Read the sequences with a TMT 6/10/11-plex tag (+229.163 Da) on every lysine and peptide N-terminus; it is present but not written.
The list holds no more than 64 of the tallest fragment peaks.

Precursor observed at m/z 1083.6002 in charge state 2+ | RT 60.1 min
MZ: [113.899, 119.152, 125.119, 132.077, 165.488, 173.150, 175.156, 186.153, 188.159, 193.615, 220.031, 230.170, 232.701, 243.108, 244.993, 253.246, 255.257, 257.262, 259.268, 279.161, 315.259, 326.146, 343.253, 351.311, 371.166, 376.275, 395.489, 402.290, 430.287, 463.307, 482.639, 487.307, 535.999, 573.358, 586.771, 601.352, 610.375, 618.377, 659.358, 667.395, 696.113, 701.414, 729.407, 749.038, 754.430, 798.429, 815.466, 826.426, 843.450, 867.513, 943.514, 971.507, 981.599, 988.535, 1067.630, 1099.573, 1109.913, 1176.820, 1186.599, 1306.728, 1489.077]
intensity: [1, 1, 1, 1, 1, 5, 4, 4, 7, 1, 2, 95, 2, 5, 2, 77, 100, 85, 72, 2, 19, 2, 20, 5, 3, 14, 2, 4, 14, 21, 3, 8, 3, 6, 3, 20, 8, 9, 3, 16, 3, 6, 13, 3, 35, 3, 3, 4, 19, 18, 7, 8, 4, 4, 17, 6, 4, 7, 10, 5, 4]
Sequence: LSGNQNQQSILSGFSK
Probability correct: 99%
Modified residues: only the fixed ones
Chemical formula: C88[13C]8H158N24[15N]2O30
Error: +0.6 ppm
Bonds covered: 15 of 15
Precursor neutral mass: 2165.186 Da
Specificity: one end was not made by the enzyme
Residues whose order the peaks leave open: none
Peak labels:
- tag ion, 230.17
- a1, 315.26
- b1, 343.25
- int(QNQ), 371.17
- y1, 376.28
- a2, 402.29
- b2, 430.29
- y2, 463.31
- b3, 487.31
- a4, 573.36
- b4, 601.35
- y3, 610.38
- y4, 667.40
- a5, 701.41
- b5, 729.41
- y5, 754.43
- b6-NH3, 826.43
- b6, 843.45
- y6, 867.51
- a7, 943.51
- b7, 971.51
- y8, 1067.63
- b8, 1099.57
- b9, 1186.60
- y10-NH3, 1306.73

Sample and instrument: Taxonomy: Lathyrus oleraceus subsp. oleraceus. Sample conditions: material: seed protein isolate. The digesting enzyme was trypsin. Measurements were performed with Q Exactive as the instrument.